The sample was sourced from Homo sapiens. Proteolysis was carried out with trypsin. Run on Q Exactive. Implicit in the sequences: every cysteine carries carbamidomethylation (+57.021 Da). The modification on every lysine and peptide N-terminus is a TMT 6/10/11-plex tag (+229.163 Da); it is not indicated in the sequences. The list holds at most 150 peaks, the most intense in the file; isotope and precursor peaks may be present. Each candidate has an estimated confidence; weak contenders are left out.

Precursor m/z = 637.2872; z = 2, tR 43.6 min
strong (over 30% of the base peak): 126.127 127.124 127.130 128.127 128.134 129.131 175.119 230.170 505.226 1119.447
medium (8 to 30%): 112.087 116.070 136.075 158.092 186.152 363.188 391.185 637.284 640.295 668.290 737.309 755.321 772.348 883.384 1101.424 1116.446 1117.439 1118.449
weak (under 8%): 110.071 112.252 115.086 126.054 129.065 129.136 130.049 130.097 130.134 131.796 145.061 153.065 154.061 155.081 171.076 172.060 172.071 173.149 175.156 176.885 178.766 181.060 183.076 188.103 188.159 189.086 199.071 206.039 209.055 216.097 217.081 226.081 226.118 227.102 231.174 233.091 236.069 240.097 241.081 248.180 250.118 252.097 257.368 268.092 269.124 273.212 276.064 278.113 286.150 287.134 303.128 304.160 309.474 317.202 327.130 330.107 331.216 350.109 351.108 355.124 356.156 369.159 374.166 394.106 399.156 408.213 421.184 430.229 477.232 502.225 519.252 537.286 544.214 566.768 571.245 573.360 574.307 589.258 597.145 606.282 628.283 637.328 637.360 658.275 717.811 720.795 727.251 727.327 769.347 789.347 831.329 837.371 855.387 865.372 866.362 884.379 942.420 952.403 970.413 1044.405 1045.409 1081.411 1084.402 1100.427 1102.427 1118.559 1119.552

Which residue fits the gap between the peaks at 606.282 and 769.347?
Delta = 163.065; match: tyrosine (Y) (residue mass 163.063).

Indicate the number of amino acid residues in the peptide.
A total of 8 residues.

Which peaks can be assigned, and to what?
- 175.119: y(1) +R
- 304.160: y(2) +E
- 519.252: y(4) +QS
- 606.282: y(5) +S
- 769.347: y(6) +Y
- 505.226: b(2) +CN[Deamidated]
- 668.290: b(3) +Y
- 755.321: b(4) +S
- 883.384: b(5) +Q
- 970.413: b(6) +S
- 158.092: y(1)-17
- 286.150: y(2)-18
- 287.134: y(2)-17
- 374.166: y(3)-17
- 502.225: y(4)-17
- 589.258: y(5)-17
- 737.309: b(4)-18
- 865.372: b(5)-18
- 952.403: b(6)-18
- 477.232: a(2)
- 640.295: a(3)
- 727.327: a(4)
- 855.387: a(5)
- 942.420: a(6)
- 628.283: p-18^2
- 637.284: p^2
- 188.103: int SQ-28
- 189.086: int SE-28
- 199.071: int SE-18
- 216.097: int SQ
- 217.081: int SE
- 303.128: int SQS
- 112.087: R-17 immonium
- 136.075: Y immonium
- 230.170: tag ion
- 126.127: reporter ion
- 127.124: reporter ion
- 127.130: reporter ion
- 128.127: reporter ion
- 128.134: reporter ion
- 129.131: reporter ion
- 129.136: reporter ion
- 130.134: reporter ion
- 231.174: tag ion iso1

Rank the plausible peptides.
CN[Deamidated]YSQSER
How sure: confident
Other candidates: nothing close

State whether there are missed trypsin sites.
None present.

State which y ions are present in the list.
y1, y2, y4, y5 and y6.